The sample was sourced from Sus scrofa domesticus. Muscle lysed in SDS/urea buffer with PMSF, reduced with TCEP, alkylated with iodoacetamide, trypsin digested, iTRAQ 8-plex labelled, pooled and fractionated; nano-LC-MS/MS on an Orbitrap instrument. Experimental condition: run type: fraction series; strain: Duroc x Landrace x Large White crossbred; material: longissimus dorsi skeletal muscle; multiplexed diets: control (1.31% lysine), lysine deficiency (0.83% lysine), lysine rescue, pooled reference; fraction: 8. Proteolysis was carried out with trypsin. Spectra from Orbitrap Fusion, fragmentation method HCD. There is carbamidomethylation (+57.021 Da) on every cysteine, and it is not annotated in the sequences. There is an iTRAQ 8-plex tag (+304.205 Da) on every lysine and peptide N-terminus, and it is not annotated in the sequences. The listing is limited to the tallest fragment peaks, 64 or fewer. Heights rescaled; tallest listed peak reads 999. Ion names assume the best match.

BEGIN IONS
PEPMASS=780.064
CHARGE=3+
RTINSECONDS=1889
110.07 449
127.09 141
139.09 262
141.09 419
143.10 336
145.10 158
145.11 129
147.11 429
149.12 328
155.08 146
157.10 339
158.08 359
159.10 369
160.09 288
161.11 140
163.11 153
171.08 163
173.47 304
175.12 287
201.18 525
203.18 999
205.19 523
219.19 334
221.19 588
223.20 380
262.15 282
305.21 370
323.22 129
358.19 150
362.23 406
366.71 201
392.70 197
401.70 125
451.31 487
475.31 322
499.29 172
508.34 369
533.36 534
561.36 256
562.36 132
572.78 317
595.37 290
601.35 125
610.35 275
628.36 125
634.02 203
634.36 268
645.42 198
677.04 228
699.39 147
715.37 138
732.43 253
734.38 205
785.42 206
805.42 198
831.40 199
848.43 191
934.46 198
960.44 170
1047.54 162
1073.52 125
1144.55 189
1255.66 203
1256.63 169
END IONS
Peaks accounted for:
451.31 y1
508.34 y2
595.37 y3
732.43 y4
366.71 y4²⁺
362.23 b1
499.29 b2
715.37 b4
358.19 b4²⁺
401.70 b5²⁺
1144.55 b8
572.78 b8²⁺
392.70 b5-H2O²⁺
110.07 imm(H)
Top candidate: GHTDSVQDISFDHSGK (99%)
Modified residues: only the fixed ones | Molecular formula: C86[13C]14H156N28[15N]2O34 | Calculated mass: 2337.1811 Da | Bond coverage: 9 of 15 | Neutral mass: 2337.170 Da